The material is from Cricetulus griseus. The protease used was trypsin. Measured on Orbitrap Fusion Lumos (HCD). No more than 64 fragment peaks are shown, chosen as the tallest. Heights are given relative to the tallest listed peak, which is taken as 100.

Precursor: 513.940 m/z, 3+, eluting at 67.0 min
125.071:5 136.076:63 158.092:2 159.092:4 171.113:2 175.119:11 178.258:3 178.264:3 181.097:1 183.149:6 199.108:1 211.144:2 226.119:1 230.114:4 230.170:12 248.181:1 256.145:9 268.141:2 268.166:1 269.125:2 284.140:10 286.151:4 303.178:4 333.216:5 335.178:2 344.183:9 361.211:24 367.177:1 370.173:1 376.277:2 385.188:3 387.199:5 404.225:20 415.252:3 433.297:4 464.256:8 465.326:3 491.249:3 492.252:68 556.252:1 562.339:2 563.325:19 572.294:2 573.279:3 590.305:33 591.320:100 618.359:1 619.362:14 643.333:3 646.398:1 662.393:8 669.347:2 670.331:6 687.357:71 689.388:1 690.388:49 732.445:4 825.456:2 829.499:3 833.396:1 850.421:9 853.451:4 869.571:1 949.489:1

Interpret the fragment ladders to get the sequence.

Precursor: m/z 513.940; charge: 3+; neutral mass: 1538.798 Da.

In the y series, reading runs from the C-terminus and begins at water plus a proton (19.018):
y1 175.119: +156.101 = R
y2 303.178: +128.059 = Q
y3 404.225: +101.047 = T
y4 590.305: +186.080 = W
y5 687.357: +97.052 = P
y6 850.421: +163.064 = Y
y7 949.489: +99.068 = V
Subtract the last y ion from the whole peptide (MH+): 590.32 = a gap (residues unknown)

b series from the N-terminal end, starting value H+ (1.007):
b1 361.211: +360.204 = M with the terminal +229.16
b2 492.252: +131.041 = M
b3 591.320: +99.068 = V
b4 690.388: +99.068 = V
b5 853.451: +163.063 = Y

The spectrum matches [+229.1629]-MMVVYPWTQR, whose calculated mass is 1538.794 Da.

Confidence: 0.99
Explained peaks: immonium Y (136.076), y1-17 (158.092), immonium W (159.092), y1 (175.119), internal-TQ (230.114), whole tag (230.170), internal-PW-28 (256.145), internal-PW (284.140), y2-17 (286.151), y2 (303.178), a1 (333.216), y5-18(2+) (335.178), y5(2+) (344.183), b1 (361.211), internal-PWT-18 (367.177), internal-PWT (385.188), y3-17 (387.199), y3 (404.225), a2 (464.256), b2 (492.252), a3 (563.325), y4-18 (572.294), y4-17 (573.279), y4 (590.305), b3 (591.320), a4 (662.393), y5-18 (669.347), y5-17 (670.331), y5 (687.357), b4 (690.388), a5 (825.456), y6-17 (833.396), y6 (850.421), b5 (853.451), y7 (949.489)